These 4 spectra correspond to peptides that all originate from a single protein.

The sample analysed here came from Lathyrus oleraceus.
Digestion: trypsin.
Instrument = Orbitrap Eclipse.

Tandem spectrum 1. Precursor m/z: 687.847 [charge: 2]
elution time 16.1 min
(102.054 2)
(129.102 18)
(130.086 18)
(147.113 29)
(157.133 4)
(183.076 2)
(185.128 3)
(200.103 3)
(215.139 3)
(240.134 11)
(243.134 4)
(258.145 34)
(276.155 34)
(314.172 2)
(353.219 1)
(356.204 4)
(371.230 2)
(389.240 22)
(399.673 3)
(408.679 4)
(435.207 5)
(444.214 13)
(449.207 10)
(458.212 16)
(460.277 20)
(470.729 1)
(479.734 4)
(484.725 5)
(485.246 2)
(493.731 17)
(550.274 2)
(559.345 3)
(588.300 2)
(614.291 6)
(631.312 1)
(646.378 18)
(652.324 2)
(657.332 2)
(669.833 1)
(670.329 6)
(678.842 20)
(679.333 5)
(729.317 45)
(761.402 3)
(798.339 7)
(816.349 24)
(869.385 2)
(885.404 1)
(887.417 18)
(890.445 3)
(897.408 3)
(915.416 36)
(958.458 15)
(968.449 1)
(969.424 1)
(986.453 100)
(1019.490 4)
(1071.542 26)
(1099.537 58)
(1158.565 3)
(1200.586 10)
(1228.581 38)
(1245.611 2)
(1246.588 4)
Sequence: AQREEDSVALEK
Est. probability: 0.99
Explained peaks: y1+ +K 147.113; y2+ +E 276.155; y3+ +L 389.240; y4+ +A 460.277; y5+ +V 559.345; y6+ +S 646.378; y7+ +D 761.402; y8+ +E 890.445; y9+ +E 1019.490; y10++ +R 588.300; y11++ +Q 652.324; b2+ +AQ 200.103; b3+ +R 356.204; b4+ +E 485.246; b5+ +E 614.291; b6+ +D 729.317; b7+ +S 816.349; b7++ 408.679; b8+ +V 915.416; b8++ 458.212; b9+ +A 986.453; b9++ 493.731; b10+ +L 1099.537; b10++ 550.274; b11+ +E 1228.581; y1-H2O+ 129.102; y1-NH3+ 130.086; y2-H2O+ 258.145; y3-H2O+ 371.230; y10-NH3+ 1158.565; b2-NH3+ 183.076; b7-H2O+ 798.339; b7-H2O++ 399.673; b8-H2O+ 897.408; b8-H2O++ 449.207; b9-H2O+ 968.449; b9-NH3+ 969.424; b9-H2O++ 484.725; a8+ 887.417; a9+ 958.458; a10+ 1071.542; a11+ 1200.586; precursor-H2O++ 678.842; precursor-NH3++ 679.333; internal AL-CO 157.133; internal AL 185.128; internal LE-CO 215.139; internal LE 243.134; internal ALE 314.172; immonium E 102.054

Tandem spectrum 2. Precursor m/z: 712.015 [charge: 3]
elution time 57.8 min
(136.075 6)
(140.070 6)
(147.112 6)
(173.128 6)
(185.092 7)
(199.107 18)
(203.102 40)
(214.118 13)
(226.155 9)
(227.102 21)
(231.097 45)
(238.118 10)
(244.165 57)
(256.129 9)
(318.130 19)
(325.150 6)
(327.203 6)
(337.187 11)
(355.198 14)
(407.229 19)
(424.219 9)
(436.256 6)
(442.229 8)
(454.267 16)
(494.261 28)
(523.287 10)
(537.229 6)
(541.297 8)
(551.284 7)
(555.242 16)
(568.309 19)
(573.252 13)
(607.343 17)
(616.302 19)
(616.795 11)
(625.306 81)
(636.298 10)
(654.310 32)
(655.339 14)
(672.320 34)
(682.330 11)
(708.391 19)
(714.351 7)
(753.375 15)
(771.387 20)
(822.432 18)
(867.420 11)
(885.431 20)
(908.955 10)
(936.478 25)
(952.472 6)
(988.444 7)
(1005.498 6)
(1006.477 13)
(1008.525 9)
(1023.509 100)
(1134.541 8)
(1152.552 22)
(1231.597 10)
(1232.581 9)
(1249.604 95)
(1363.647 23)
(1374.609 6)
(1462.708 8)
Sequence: TESPGTVVNPESNNTISYPK
Est. probability: 0.99
Explained peaks: y1+ +K 147.112; y2+ +P 244.165; y3+ +Y 407.229; y4+ +S 494.261; y5+ +I 607.343; y6+ +T 708.391; y7+ +N 822.432; y8+ +N 936.478; y9+ +S 1023.509; y10+ +E 1152.552; y11+ +P 1249.604; y11++ 625.306; y12+ +N 1363.647; y12++ 682.330; y13+ +V 1462.708; y17++ 908.955; y18++ +S 952.472; b2+ +TE 231.097; b3+ +S 318.130; b6+ +PGT 573.252; b7+ +V 672.320; b8+ +V 771.387; b9+ +N 885.431; y2-H2O+ 226.155; y9-H2O+ 1005.498; y9-NH3+ 1006.477; y10-H2O+ 1134.541; y11-H2O+ 1231.597; y11-NH3+ 1232.581; y11-H2O++ 616.302; y11-NH3++ 616.795; b6-H2O+ 555.242; b7-H2O+ 654.310; b8-H2O+ 753.375; b9-H2O+ 867.420; a2+ 203.102; internal SP 185.092; internal PE-CO 199.107; internal VN 214.118; internal PE 227.102; internal PGT-H2O 238.118; internal PGT 256.129; internal PGTV 355.198; internal PGTVV 454.267; internal PGTVVN 568.309; immonium Y 136.075

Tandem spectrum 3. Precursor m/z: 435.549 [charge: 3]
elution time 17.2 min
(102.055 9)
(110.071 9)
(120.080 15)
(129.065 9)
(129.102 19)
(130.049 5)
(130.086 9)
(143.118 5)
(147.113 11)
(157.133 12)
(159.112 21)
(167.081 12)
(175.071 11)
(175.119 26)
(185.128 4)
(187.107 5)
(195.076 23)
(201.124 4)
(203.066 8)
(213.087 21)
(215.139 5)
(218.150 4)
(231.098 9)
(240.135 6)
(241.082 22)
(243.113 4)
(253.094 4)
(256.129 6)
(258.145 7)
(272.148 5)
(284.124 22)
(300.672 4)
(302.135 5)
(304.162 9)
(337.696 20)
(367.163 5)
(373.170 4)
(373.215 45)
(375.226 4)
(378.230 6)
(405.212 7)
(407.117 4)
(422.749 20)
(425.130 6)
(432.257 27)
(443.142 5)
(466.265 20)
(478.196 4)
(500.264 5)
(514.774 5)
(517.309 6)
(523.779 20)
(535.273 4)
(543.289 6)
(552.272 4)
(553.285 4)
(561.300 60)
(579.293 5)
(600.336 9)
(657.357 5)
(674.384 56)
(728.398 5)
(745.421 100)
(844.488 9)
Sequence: EEDSVALEKER
Est. probability: 0.99
Explained peaks: y1+ +R 175.119; y2+ +E 304.162; y3+ +K 432.257; y4+ +E 561.300; y5+ +L 674.384; y5++ 337.696; y6+ +A 745.421; y6++ 373.215; y7+ +V 844.488; y7++ 422.749; y8++ +S 466.265; y9++ +D 523.779; y4-H2O+ 543.289; y4-H2O++ 272.148; y5-NH3+ 657.357; y6-NH3+ 728.398; y9-H2O++ 514.774; y10-H2O++ 579.293; b2-H2O+ 241.082; b4-H2O+ 443.142; a1+ 102.055; a2+ 231.098; internal AL-CO 157.133; internal SV-CO 159.112; internal DS-CO 175.071; internal AL 185.128; internal SV 187.107; internal DS 203.066; internal EK-H2O 240.135; internal EK 258.145; internal DSV-H2O 284.124; internal DSV 302.135; internal DSVA 373.170

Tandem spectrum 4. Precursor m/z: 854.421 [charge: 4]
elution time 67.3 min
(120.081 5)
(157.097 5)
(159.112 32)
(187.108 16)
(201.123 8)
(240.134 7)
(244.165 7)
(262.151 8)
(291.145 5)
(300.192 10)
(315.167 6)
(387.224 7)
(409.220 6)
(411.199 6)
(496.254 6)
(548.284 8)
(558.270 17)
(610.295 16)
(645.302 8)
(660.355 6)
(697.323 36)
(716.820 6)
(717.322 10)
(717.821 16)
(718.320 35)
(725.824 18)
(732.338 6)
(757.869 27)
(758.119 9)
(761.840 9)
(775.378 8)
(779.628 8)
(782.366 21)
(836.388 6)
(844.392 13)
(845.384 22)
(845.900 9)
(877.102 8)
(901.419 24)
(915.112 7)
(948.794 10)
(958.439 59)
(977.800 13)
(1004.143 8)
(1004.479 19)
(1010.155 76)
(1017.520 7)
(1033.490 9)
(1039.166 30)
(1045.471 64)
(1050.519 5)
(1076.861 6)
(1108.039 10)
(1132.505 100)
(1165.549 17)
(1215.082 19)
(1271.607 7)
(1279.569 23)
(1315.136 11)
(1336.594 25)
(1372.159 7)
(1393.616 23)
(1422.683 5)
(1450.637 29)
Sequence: SVLSPSTNSLVDDQVRNENNEVNKDISESPK
Est. probability: 0.99
Explained peaks: y2+ +PK 244.165; y6+ 660.355; y7+ +D 775.378; y9+ +NK 1017.520; y18++ 1050.519; y19++ +D 1108.039; y20++ +D 1165.549; y21++ +V 1215.082; y22++ +L 1271.607; y23++ +S 1315.136; y23+++ 877.102; y24++ +N 1372.159; y24+++ 915.112; y25++ +T 1422.683; y25+++ 948.794; y26+++ +S 977.800; y27+++ +P 1010.155; y28+++ +S 1039.166; y28++++ 779.628; y29+++ +L 1076.861; b2+ +SV 187.108; b3+ +L 300.192; b4+ +S 387.224; y3-H2O++ 157.097; a2+ 159.112
Looks chimeric with: GSLGGGFSSGGFSGGSFSR/2 at m/z 854.39, with y2+ 262.151; b4+ 315.167; y3+ 409.220; y4+ 496.254; y6+ 610.295; y7+ 697.323; y8+ 844.392; y9+ 901.419; y10+ 958.439; y11+ 1045.471; y12+ 1132.505; y13+ 1279.569; y14+ 1336.594; y15+ 1393.616; y16+ 1450.637

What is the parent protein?
SLH domain-containing protein (KIW84_012805, A0A9D5BIE7, Pisum sativum).

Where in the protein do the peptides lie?
TESPGTVVNPESNNTISYPK (337-356), SVLSPSTNSLVDDQVRNENNEVNKDISESPK (397-427), AQREEDSVALEK (731-742), EEDSVALEKER (734-744).

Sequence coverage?
Coverage by residue: 65 of 983 (7%).